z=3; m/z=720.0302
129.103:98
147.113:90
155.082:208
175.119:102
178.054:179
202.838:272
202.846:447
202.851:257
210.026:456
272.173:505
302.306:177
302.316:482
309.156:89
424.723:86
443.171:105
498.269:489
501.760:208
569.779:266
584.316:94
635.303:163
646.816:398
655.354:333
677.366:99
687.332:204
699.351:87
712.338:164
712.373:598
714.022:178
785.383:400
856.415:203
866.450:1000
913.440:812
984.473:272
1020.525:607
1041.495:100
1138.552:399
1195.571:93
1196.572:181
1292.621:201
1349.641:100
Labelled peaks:
mz,ion
175.119,y1 +R
272.173,y2 +P
498.269,y4 +PE
785.383,y7 +SAE
856.415,y8 +A
913.440,y9 +G
984.473,y10 +A
1041.495,y11 +G
1138.552,y12 +P
569.779,y12 2+
1195.571,y13 +G
1292.621,y14 +P
646.816,y14 2+
1349.641,y15 +G
584.316,b6
655.354,b7 +A
712.373,b8 +G
866.450,b10 +PG
1020.525,b12 +PG
424.723,b10-H2O 2+
501.760,b12-H2O 2+
714.022,p-H2O 3+
155.082,internal GP
309.156,internal GPGP
Call: LRGDAAAGPGPGPGAGASAEPEPR
Reliability: near certain
Modified residues: none
Calculated monoisotopic mass: 2157.0563 Da
Mass error: +5.8 ppm
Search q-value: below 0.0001
Organism: Bos taurus
Measured neutral mass: 2157.069 Da

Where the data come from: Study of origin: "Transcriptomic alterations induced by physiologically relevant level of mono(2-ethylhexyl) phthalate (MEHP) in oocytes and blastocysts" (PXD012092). The analysed material came from Bos taurus. Sample details: material: in vitro matured oocytes (pool of 200). Digestion of the proteins employed trypsin. Measurements were performed with Q Exactive as the instrument.